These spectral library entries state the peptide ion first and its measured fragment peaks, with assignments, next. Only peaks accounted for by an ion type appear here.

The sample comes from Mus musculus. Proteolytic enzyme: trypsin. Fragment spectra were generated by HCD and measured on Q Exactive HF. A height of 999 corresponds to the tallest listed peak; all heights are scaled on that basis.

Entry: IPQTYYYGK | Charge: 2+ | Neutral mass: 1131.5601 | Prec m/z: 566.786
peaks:
129.102: 999 = y1-H2O
136.075: 657 = imm Y
204.133: 526 = y2
226.117: 515 = int(PQ)
794.368: 404 = y6
147.112: 357 = y1
367.198: 356 = y3
130.086: 333 = y1-NH3
922.424: 279 = y7
510.244: 266 = y8^2
530.263: 258 = y4
905.394: 241 = y7-NH3
198.123: 228 = int(PQ-CO)
1019.470: 191 = y8
501.732: 170 = y8-NH3^2
186.122: 107 = y2-H2O
428.179: 94 = int(TYY)
693.316: 90 = y5
230.112: 85 = int(QT)
211.144: 83 = b2
183.148: 78 = a2
904.415: 63 = y7-H2O
265.118: 63 = int(TY)
393.177: 63 = int(QTY)
490.228: 60 = int(PQTY)
//
ID confidence: 0.99